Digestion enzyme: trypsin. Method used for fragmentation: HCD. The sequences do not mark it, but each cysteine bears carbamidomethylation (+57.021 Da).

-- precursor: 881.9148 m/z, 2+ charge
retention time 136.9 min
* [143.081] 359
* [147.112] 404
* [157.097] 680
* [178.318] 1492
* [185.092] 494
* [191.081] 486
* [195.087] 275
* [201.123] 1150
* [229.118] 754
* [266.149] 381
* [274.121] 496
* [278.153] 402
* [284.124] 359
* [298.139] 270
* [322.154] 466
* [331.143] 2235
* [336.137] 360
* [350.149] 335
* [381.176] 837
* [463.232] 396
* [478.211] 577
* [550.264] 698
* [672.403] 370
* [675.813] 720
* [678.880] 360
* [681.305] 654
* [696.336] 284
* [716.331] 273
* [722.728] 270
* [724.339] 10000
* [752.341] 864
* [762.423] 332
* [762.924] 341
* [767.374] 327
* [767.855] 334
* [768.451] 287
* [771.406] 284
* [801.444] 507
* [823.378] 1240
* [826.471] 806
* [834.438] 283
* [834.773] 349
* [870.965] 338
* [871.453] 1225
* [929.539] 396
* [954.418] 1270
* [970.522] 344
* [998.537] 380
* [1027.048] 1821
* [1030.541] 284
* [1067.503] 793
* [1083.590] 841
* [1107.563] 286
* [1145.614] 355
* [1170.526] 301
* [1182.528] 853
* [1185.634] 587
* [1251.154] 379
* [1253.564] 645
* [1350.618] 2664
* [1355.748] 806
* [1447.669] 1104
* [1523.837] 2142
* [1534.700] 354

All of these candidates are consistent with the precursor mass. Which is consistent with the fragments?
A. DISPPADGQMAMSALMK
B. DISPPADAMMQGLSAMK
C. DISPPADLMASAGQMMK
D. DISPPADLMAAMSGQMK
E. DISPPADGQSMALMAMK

D, sequence DISPPADLMAAMSGQMK. Looking at matched b and y ions, we get 12 for A, 12 for B, 15 for C, 18 for D and 13 for E.

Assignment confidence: very high
Assignments: {"143.081": "int AA", "147.112": "y1", "157.097": "int SP-CO", "185.092": "int SP", "201.123": "a2", "229.118": "b2", "266.149": "int PPA", "274.121": "int MAA", "278.153": "y2", "284.124": "int PAD", "298.139": "b3-H2O", "381.176": "int PPAD", "463.232": "y4", "550.264": "y5", "675.813": "y13++", "681.305": "y6", "724.339": "y14++", "752.341": "y7", "767.855": "y15++", "823.378": "y8", "954.418": "y9", "1067.503": "y10", "1182.528": "y11", "1253.564": "y12", "1350.618": "y13", "1447.669": "y14", "1534.700": "y15"}